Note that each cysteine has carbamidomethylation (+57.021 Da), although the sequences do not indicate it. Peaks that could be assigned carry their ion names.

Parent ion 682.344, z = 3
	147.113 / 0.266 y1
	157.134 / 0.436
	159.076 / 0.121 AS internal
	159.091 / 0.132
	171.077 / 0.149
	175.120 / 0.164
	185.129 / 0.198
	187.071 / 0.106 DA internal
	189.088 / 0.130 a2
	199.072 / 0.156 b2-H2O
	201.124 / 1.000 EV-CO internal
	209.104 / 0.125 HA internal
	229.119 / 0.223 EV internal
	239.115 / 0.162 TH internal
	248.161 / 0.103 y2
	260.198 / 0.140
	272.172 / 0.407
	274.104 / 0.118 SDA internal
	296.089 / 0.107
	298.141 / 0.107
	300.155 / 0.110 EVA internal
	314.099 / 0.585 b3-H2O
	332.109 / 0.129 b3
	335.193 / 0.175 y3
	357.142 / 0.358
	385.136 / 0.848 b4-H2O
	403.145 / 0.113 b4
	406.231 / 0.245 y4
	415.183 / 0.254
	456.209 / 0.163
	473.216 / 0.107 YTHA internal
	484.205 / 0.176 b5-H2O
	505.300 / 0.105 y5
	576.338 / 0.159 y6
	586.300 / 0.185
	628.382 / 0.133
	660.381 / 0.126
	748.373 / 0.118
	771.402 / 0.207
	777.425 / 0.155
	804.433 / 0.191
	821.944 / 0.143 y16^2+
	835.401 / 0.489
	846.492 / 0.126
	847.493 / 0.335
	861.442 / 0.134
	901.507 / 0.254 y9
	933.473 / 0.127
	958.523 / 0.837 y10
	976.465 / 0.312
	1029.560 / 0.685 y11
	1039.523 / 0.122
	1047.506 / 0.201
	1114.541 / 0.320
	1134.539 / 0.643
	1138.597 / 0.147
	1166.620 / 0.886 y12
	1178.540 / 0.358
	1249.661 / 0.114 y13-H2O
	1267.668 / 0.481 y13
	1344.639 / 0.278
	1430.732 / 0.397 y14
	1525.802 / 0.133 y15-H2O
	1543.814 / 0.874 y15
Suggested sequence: ESDAVLYTHAGPEVAVASTK (firm, 99%)
Mods: none | Chemical formula: C89H141N23O32 | Theoretical neutral mass: 2044.0113 Da | Share of listed intensity explained: 58% | Species: Streptomyces rimosus | Measured neutral mass: 2044.010 Da

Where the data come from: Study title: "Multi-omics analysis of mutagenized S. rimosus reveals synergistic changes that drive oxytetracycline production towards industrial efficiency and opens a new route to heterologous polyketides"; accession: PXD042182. Species: Streptomyces rimosus subsp. rimosus. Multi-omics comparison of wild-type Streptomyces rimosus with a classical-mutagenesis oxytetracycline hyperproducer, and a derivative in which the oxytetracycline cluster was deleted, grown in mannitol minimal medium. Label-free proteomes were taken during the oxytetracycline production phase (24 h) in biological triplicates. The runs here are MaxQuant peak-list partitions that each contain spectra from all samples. Sample conditions: material: cells. Digest: trypsin. These spectra were measured on Q Exactive HF. Where isotope peaks gave a fragment's charge, it was converted to its singly charged m/z.